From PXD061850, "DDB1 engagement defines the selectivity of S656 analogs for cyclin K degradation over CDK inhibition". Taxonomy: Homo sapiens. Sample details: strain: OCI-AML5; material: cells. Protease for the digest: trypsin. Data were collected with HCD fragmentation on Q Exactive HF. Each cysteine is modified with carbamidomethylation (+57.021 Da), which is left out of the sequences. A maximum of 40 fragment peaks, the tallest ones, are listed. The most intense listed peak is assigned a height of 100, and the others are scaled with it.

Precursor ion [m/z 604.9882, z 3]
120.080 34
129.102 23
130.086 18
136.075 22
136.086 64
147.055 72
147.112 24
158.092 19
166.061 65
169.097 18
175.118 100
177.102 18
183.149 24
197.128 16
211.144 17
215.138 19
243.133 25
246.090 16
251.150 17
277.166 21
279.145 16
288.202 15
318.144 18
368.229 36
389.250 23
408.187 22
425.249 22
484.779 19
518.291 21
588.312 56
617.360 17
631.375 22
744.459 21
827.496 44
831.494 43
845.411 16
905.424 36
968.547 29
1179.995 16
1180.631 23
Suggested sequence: [Delta:H(2)C(2)]-HLEINPDHSIIETLR, 0.65
Annotation: 175.118 [y1], 136.086 [a1], 831.494 [y7], 968.547 [y8], 389.250 [y3], 1180.631 [y10], 631.375 [y5], 744.459 [y6], 277.166 [b2], 518.291 [y4], 158.092 [y1-17], 484.779 [y8(2+)], 845.411 [b7], 288.202 [y2]